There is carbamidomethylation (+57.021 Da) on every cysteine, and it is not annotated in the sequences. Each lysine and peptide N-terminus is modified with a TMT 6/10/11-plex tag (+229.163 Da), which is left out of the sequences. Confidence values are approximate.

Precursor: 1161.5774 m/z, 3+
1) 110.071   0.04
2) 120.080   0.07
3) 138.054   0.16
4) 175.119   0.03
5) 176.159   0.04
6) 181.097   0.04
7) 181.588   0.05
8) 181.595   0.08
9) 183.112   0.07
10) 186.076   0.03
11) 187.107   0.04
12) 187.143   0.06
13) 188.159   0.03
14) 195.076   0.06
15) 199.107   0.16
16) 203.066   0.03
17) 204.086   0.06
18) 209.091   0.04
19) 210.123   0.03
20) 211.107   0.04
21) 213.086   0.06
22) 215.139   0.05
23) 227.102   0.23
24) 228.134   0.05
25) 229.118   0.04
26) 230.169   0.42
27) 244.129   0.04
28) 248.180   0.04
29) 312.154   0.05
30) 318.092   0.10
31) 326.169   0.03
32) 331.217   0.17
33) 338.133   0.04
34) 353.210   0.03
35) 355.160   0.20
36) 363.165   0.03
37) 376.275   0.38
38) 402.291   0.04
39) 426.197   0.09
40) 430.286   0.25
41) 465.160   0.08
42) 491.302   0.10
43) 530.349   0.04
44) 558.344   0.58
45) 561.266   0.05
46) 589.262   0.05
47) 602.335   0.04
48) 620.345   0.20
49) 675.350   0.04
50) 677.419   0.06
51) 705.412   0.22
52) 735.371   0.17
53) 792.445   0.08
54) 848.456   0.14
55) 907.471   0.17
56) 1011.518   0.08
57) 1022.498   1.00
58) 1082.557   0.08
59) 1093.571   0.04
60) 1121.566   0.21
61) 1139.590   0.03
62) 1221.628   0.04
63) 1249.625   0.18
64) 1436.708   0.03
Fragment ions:
- y1 +K, 376.275
- y2 +D, 491.302
- y3 +E, 620.345
- y4 +D, 735.371
- y5 +I, 848.456
- y6 +Y, 1011.518
- y7 +A, 1082.557
- y10 +PEQ, 1436.708
- b1 +T, 331.217
- b2 +V, 430.286
- b3 +Q, 558.344
- b4 +F, 705.412
- b5 +S, 792.445
- b6 +D, 907.471
- b7 +D, 1022.498
- b8 +V, 1121.566
- b9 +Q, 1249.625
- y3-H2O, 602.335
- a2, 402.291
- a3, 530.349
- a4, 677.419
- a8, 1093.571
- a9, 1221.628
- internal TI-CO, 187.143
- internal EP-CO, 199.107
- internal SD, 203.066
- internal EP-H2O, 209.091
- internal VE-H2O, 211.107
- internal TI, 215.139
- internal EP, 227.102
- internal VQ, 228.134
- internal VE, 229.118
- internal SDD, 318.092
- internal PEQ, 355.160
- internal QFS, 363.165
- internal PEQA, 426.197
- internal FSDD, 465.160
- internal PEQAY, 589.262
- immonium F, 120.080
- tag ion, 230.169
Match: TVQFSDDVQVETIEPEPEQAYIDEDK (almost certain)
Modified residues: only the fixed ones
Elemental formula: C147[13C]8H238N32[15N]2O56
Intensity explained: 84%
Cleavages seen: 17 of 25
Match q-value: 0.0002
Measured neutral mass: 3481.710 Da
Residues whose order the peaks leave open: V10-E16, P17-Q19

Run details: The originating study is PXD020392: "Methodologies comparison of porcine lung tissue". The biological source of the sample is Sus scrofa domesticus. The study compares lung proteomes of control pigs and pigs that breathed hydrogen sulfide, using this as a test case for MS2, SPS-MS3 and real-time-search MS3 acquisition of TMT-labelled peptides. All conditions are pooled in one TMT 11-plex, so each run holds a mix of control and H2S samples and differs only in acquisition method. Experimental condition: material: lung tissue; tmt mix: control and hydrogen sulfide inhalation lung samples; fraction: fraction 4. Proteins were proteolysed with trypsin. Acquisition details: instrument Orbitrap Fusion Lumos, fragmentation HCD.